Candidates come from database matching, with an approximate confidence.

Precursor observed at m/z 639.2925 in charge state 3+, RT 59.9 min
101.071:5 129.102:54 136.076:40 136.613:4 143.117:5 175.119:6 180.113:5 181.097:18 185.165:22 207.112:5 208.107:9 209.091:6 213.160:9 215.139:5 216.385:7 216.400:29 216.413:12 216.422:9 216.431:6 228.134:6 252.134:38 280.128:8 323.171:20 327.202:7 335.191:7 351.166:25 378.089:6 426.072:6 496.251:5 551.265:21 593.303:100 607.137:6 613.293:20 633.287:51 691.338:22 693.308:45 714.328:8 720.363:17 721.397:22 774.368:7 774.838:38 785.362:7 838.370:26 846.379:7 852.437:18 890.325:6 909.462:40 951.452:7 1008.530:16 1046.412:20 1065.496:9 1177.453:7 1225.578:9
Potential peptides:
#1 QPAAYC(+57.02)GC(+57.02)VGMKPTYGR (0.99)
Modifications: carbamidomethylation on C6 and carbamidomethylation on C8; Formula: C81H126N24O24S3; Share of listed intensity explained: 56%; Order not shown by the fragments: Q1-A4, G7-C8, T14-G16
Ions assigned:
101.071 5 a(1)
129.102 54 unknown
136.076 40 imm Y
136.613 4 unknown
143.117 5 unknown
175.119 6 y(1)
180.113 5 unknown
181.097 18 unknown
185.165 22 unknown
207.112 5 unknown
208.107 9 b(2)-H2O
209.091 6 b(2)-NH3
213.160 9 unknown
215.139 5 unknown
216.385 7 unknown
216.400 29 unknown
216.413 12 unknown
216.422 9 unknown
216.431 6 unknown
228.134 6 unknown
252.134 38 unknown
280.128 8 b(3)-NH3
323.171 20 unknown
327.202 7 int KPT
335.191 7 unknown
351.166 25 b(4)-NH3
378.089 6 int C(+57.02)GC(+57.02)
426.072 6 unknown
496.251 5 y(4)
551.265 21 unknown
593.303 100 y(5)
607.137 6 unknown
613.293 20 y(11)²⁺
633.287 51 parent-H2O³⁺
691.338 22 unknown
693.308 45 y(12)²⁺
714.328 8 unknown
720.363 17 unknown
721.397 22 y(6)
774.368 7 unknown
774.838 38 y(13)²⁺
785.362 7 unknown
838.370 26 unknown
846.379 7 unknown
852.437 18 y(7)
890.325 6 b(8)-H2O
909.462 40 y(8)
951.452 7 unknown
1008.530 16 y(9)
1046.412 20 b(10)-H2O
1065.496 9 unknown
1177.453 7 b(11)-H2O
1225.578 9 y(11)

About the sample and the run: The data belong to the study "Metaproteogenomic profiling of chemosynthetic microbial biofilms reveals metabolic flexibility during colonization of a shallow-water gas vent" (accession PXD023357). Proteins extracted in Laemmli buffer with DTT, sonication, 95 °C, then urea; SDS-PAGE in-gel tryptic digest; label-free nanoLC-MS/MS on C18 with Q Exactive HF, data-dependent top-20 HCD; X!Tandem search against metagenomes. Conditions of this sample: organism: microbial mat metagenome (Epsilon- and Gammaproteobacteria); material: filamentous microbial biofilm; setting: shallow-water marine gas vent, about 3 m depth; extract: total protein, Laemmli buffer and urea, in-gel trypsin digest; method: label-free nanoLC-MS/MS, C18, Q Exactive HF, data-dependent acquisition. Digested with trypsin.